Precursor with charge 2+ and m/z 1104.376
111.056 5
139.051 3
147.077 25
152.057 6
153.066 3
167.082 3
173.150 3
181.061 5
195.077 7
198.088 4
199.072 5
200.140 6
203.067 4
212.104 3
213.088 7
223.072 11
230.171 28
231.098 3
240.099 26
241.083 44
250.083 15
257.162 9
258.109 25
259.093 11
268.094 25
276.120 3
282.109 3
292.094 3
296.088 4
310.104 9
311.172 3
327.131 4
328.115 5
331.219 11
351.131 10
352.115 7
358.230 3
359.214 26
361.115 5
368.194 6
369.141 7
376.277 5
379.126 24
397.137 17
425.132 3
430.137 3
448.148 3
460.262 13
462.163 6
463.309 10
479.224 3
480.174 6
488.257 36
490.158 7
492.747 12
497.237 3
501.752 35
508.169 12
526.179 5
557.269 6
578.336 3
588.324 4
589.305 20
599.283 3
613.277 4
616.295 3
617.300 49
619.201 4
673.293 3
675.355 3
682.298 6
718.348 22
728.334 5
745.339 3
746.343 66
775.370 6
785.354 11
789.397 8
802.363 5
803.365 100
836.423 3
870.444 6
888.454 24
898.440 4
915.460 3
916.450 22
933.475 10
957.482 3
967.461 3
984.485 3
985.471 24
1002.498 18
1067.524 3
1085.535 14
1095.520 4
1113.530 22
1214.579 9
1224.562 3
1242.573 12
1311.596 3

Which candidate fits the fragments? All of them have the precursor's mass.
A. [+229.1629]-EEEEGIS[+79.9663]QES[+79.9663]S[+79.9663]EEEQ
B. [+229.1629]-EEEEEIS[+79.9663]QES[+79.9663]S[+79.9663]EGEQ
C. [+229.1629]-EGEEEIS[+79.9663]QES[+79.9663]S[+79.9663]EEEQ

Best fit: A
b and y ion matches: 8 for A, 6 for B and 5 for C.

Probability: 0.99
Peaks accounted for: 803.365 = b5 | 746.343 = b4 | 617.300 = b3 | 488.257 = b2 | 230.171 = intact tag | 359.214 = b1 | 147.077 = y1 | 258.109 = y2-H2O | 888.454 = a6 | 985.471 = b7-H3PO4 | 718.348 = a4 | 916.450 = b6 | 1113.530 = b8-H3PO4 | 589.305 = a3 | 460.262 = a2 | 1242.573 = b9-H3PO4 | 785.354 = b5-H2O | 259.093 = y2-NH3 | 331.219 = a1 | 775.370 = a5 | 728.334 = b4-H2O | 898.440 = b6-H2O | 276.120 = y2